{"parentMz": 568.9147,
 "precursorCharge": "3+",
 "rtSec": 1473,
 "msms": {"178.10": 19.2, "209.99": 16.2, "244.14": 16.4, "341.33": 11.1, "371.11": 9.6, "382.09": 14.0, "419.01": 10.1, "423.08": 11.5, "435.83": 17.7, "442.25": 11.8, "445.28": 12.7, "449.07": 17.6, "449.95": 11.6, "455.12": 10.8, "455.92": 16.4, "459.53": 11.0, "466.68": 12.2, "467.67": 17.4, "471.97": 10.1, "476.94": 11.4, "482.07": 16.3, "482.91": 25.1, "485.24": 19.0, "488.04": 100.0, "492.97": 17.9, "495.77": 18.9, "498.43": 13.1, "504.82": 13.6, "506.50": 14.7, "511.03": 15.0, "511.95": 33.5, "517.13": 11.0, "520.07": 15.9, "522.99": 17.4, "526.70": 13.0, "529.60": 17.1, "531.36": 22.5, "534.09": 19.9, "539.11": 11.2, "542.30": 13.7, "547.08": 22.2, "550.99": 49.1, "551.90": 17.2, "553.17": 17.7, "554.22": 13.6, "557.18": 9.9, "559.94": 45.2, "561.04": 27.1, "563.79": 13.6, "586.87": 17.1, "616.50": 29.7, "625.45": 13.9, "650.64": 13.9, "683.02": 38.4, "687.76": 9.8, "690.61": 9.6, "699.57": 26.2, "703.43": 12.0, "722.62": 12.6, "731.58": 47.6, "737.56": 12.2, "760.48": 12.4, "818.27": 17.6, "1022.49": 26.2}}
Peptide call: AGDPDQVGM(+15.99)DHDIYR - high
Modified residues: oxidation on M9
Bonds covered: 5 of 14
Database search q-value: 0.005
Stretches of unproven order: A1-D3, P4-D5, Q6-V7, G8-M9, H11-R15
Peak annotations: 703.43 = y5+, 818.27 = y6+, 1022.49 = y8+, 511.95 = y8++, 625.45 = y10++, 731.58 = y12++, 488.04 = y12+++, 244.14 = b3+, 683.02 = y11++ or b7+

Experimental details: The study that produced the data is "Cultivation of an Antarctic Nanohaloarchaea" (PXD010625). Experimental condition: run type: fraction series; organism: Candidatus Nanohaloarchaeum antarcticus with Halorubrum lacusprofundi (enrichment co-culture); material: cells (whole cell protein extract); extract: SDS-PAGE gel slice, in-gel trypsin digest; fraction: gel slice above 315 kDa. The proteins had been digested by trypsin. Mass spectrometer used: Orbitrap Fusion Lumos. Fragments were measured at unit resolution, so match them within 0.5 m/z.